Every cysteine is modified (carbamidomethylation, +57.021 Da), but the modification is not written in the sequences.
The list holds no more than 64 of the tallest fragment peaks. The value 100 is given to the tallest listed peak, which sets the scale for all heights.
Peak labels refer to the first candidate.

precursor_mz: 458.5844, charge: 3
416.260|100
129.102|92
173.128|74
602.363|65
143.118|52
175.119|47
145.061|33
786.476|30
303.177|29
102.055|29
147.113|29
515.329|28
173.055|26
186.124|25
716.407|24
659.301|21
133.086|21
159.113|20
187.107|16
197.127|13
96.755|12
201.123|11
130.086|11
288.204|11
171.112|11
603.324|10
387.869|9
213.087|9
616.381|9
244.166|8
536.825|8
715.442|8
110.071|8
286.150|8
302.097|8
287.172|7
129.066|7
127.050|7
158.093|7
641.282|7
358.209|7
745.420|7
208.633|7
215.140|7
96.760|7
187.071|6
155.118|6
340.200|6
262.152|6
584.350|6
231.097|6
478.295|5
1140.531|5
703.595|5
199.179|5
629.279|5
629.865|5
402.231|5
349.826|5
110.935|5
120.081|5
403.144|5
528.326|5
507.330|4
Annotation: 175.119 (y1) | 303.177 (y2) | 416.260 (y3) | 208.633 (y3²⁺) | 515.329 (y4) | 602.363 (y5) | 715.442 (y6) | 786.476 (y7) | 536.825 (y10²⁺) | 629.865 (y12²⁺) | 173.055 (b2) | 302.097 (b3) | 403.144 (b4) | 659.301 (b7) | 158.093 (y1-NH3) | 286.150 (y2-NH3) | 584.350 (y5-H2O) | 641.282 (b7-H2O) | 145.061 (a2) | 159.113 (SV-CO internal) | 173.128 (LS-CO internal) | 186.124 (GK internal) | 187.071 (GE internal) | 187.107 (SV internal) | 201.123 (LS internal) | 213.087 (ET-H2O internal) | 231.097 (ET internal) | 287.172 (TGK internal) | 358.209 (TGKA internal) | 102.055 (immonium E)
Interpretation: N(deam)GETGKALSVLQR - near certain
PTMs: deamidation on N1 | Elemental formula: C57H100N18O21 | Monoisotopic mass: 1372.7310 Da | Share of listed intensity explained: 61% | Bond coverage: 11 of 12 | From protein: Major facilitator superfamily (MFS) profile domain-containing protein (TRIADDRAFT_64243, B3S799)

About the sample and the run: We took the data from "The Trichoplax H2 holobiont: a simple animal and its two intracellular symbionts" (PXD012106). Organism(s): Trichoplax sp. H2. Sample conditions: material: whole animals. Proteolysis was carried out with trypsin. The peptide ions were fragmented by HCD; the mass spectrometer was Q Exactive.